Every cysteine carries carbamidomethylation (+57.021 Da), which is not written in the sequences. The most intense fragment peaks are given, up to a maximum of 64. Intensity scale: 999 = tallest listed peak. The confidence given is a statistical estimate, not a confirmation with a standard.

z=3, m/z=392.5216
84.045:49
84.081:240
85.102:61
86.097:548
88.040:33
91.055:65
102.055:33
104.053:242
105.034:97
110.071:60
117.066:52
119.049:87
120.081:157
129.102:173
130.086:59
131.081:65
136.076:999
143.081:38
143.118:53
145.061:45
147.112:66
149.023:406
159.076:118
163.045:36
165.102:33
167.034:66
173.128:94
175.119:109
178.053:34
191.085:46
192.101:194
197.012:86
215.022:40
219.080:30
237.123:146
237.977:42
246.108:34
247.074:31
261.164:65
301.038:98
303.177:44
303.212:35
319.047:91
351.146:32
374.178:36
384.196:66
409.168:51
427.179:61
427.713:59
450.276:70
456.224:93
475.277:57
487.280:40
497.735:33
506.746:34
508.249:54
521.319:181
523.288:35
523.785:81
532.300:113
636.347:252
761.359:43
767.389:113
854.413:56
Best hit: YTGSMDAFRK - 0.99
Theoretical neutral mass: 1174.5441 Da | Precursor mass error: -1.0 ppm | Matched intensity: 55% | Bond coverage: 9 of 9 | Neutral mass: 1174.543 Da
Peak assignments:
mz,ion
84.081,immonium K-NH3
88.040,immonium D
104.053,immonium M
117.066,GS-CO internal
120.081,immonium F
129.102,y(1)-H2O
130.086,y(1)-NH3
131.081,TG-CO internal
136.076,immonium Y
145.061,GS internal
147.112,y(1)
159.076,TG internal
191.085,SM-CO internal
219.080,SM internal
237.123,a(2)
246.108,TGS internal
247.074,MD internal
261.164,y(4) 2+
303.212,y(2)
384.196,y(6) 2+
409.168,b(4)
427.713,y(7) 2+
450.276,y(3)
456.224,y(8) 2+
497.735,y(9)-H2O 2+
506.746,y(9) 2+
521.319,y(4)
636.347,y(5)
767.389,y(6)
854.413,y(7)

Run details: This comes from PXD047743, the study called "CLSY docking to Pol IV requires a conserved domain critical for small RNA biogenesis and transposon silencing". This sample is of Arabidopsis thaliana origin. Recorded for this sample: material: flowers, immunoprecipitated. Enzymatic digestion was performed using trypsin. Acquisition instrument: Q Exactive.